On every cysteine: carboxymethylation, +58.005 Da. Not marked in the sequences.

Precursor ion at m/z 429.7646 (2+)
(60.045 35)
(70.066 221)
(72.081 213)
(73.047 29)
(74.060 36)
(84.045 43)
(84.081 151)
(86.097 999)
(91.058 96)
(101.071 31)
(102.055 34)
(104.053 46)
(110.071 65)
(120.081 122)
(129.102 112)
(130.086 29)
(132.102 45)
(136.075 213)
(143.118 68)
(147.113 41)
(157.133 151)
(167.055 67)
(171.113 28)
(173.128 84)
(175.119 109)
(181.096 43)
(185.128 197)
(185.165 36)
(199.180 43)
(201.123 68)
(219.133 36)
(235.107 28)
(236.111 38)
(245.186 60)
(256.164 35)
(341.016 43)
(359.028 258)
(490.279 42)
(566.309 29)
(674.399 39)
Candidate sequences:
#1 IAALMLAR, probability 0.95
Modified residues: none
Chemical formula: C38H71N11O9S
Calculated monoisotopic mass: 857.5157 Da
Intensity explained: 40%
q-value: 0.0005
Order not fixed by the main ion series: I1-A2, M5-A7
Annotated peaks: 175.119 (y1); 490.279 (y4); 674.399 (y6); 185.128 (b2); 256.164 (b3); 157.133 (a2); 86.097 (imm L/I); 104.053 (imm M)

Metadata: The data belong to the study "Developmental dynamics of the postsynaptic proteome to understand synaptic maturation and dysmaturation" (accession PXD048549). Species listed for the study: Callithrix jacchus and Mus musculus. Recorded for this sample: health: normal; time: adult; extract: postsynaptic density fraction. For digestion, trypsin was used. Instrument: Q Exactive HF-X; fragmentation: HCD.